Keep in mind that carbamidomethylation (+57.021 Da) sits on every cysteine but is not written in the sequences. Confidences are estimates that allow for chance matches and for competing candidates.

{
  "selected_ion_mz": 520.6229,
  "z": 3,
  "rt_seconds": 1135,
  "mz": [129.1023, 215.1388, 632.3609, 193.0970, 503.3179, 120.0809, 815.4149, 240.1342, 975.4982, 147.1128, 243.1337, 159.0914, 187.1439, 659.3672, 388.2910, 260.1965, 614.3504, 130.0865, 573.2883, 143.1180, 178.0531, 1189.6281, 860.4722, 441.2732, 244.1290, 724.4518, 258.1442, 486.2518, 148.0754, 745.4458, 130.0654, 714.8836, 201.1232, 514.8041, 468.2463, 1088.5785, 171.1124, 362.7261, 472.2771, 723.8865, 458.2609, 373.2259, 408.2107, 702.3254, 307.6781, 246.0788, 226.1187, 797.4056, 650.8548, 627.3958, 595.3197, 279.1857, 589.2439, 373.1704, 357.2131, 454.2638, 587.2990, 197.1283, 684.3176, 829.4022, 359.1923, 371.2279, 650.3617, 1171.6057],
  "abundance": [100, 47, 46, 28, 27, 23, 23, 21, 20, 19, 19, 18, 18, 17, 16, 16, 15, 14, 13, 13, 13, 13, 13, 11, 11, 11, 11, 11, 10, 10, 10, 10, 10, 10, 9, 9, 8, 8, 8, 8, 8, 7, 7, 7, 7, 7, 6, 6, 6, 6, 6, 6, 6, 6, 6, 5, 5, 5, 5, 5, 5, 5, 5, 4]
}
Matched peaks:
y1+ +K: 147.11
y2+ +L: 260.20
y3+ +K: 388.29
y4+ +D: 503.32
y5+ +E: 632.36
y6+ +L: 745.45
y6++: 373.23
y7+ +D: 860.47
y8+ +D: 975.50
y9+ +I: 1088.58
y10+ +T: 1189.63
y10++: 595.32
y11++ +K: 659.37
y12++ +E: 723.89
b2+ +LE: 243.13
b3+ +K: 371.23
b4+ +T: 472.28
b7+ +IDD: 815.41
b7++: 408.21
y1-H2O+: 129.10
y1-NH3+: 130.09
y5-H2O+: 614.35
y5-H2O++: 307.68
y11-H2O++: 650.36
y11-NH3++: 650.85
y12-H2O++: 714.88
b4-H2O+: 454.26
b7-H2O+: 797.41
a2+: 215.14
int(EK-H2O): 240.13
int(DK): 244.13
int(EK): 258.14
int(DKL): 357.21
int(EKT): 359.19
int(EDK): 373.17
int(KTID): 458.26
int(LEDK): 486.25
First choice: LEKTIDDLEDKLK
Confidence in the match: secure, 99%
PTMs: none | Matched intensity: 68% | Backbone bonds with an ion: 12 of 12 | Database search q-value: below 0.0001 | Residues the ladder does not order: none

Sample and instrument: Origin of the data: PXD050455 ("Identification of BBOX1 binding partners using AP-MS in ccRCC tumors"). The origin of the sample is Homo sapiens. The sample: material: cell-derived xenograft tumor; extract: HA-agarose immunoprecipitate, tryptic digest. The digestion used trypsin. Instrument: Q Exactive HF (fragmentation by HCD).